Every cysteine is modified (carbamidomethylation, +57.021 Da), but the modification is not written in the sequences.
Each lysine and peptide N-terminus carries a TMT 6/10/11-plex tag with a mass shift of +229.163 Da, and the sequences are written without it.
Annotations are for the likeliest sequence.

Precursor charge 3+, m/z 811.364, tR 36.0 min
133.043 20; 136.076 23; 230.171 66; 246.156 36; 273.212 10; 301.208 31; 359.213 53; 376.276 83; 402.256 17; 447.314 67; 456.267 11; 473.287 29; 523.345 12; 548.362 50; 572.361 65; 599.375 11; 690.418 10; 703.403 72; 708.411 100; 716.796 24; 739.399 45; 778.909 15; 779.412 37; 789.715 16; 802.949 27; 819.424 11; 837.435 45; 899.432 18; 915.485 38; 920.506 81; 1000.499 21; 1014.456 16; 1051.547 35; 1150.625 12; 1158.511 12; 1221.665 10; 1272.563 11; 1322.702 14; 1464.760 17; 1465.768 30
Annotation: 376.276 y1 +K, 447.314 y2 +A, 548.362 y3 +T, 837.435 y5 +EC, 1000.499 y6 +Y, 359.213 b1 +E, 456.267 b2 +P, 739.399 b4 +PW, 899.432 b5 +C, 1014.456 b6 +D, 1158.511 b8 +GS, 1272.563 b9 +N, 819.424 y5-H2O, 133.043 C(cam) immonium, 136.076 Y immonium, 230.171 cleaved tag
Candidate peptides: {"EPPWCDGSNCYECTAK": "99%"}
Mods: only the fixed ones
Elemental formula: C97[13C]8H156N24[15N]2O34S3
Calculated mass: 2431.0648 Da
Measured neutral mass: 2431.070 Da

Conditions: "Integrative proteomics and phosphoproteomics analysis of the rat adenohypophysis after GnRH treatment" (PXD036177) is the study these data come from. This sample is of Rattus norvegicus origin. Experimental condition: material: adenohypophysis; multiplexed conditions: negative control and GnRH (gonadorelin) treated. The enzyme used for digestion was trypsin. Instrument = Q Exactive HF; fragmentation = HCD.